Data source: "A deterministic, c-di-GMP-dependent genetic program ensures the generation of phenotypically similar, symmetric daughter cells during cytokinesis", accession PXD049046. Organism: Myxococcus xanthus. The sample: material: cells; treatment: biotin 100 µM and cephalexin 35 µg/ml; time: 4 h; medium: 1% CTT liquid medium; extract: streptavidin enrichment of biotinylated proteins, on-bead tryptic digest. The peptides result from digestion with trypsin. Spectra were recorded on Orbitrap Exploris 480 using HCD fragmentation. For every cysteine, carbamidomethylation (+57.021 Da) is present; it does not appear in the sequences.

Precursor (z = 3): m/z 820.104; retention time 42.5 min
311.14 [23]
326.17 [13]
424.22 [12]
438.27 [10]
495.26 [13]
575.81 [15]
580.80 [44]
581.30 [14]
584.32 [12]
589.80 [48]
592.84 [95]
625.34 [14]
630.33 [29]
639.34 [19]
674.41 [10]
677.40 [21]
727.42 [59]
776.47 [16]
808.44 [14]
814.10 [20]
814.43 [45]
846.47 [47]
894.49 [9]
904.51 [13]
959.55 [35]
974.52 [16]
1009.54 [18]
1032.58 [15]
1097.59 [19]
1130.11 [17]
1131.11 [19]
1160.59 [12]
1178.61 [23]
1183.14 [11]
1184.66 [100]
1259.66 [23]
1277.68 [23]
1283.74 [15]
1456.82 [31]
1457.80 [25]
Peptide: QAGALACMAKPLDVQQVLELFR
Reliability: 0.90
Formula: C108H180N30O31S2
Theoretical neutral mass: 2457.2872 Da
Matched intensity: 25%
Bonds covered: 7 of 21
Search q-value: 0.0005
From protein: Response regulator (BHS09_05610, A0A4Y6AXJ5)
Order taken from the database: Q1-A2, G3-L5, A6-K10, P11-V14, L18-R22
Marked peaks: 311.14 -> b4-17 | 326.17 -> internal PLD | 424.22 -> b5-17 | 495.26 -> b6-17 | 677.40 -> y5 | 776.47 -> y6 | 814.10 -> prec-18^3 | 814.43 -> prec-17^3 | 904.51 -> y7 | 1009.54 -> y17^2 | 1032.58 -> y8 | 1130.11 -> y20^2 | 1456.82 -> y12